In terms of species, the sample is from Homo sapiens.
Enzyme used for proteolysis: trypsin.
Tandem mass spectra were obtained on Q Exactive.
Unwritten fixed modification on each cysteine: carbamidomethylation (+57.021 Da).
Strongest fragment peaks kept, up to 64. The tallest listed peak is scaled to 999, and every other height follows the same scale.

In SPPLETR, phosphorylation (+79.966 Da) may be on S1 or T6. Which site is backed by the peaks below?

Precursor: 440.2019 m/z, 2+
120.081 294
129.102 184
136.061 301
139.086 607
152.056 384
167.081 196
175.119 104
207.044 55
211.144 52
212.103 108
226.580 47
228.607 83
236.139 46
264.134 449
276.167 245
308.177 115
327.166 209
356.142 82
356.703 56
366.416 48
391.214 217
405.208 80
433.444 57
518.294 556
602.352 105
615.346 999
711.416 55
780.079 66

Result: site S1, S(+79.97)PPLETR. The observation of y2 at 276.167, y4 at 518.294 and y5 at 615.346 is consistent with S1 and inconsistent with T6.

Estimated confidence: 0.99
Peak assignments:
| m/z | ion |
|---|---|
| 175.119 | y1 +R |
| 276.167 | y2 +T |
| 405.208 | y3 +E |
| 518.294 | y4 +L |
| 615.346 | y5 +P |
| 308.177 | y5++ |
| 356.703 | y6++ +P |
| 167.081 | b2-H3PO4 |
| 264.134 | b3-H3PO4 |
| 391.214 | prec-H3PO4++ |
| 211.144 | int PL |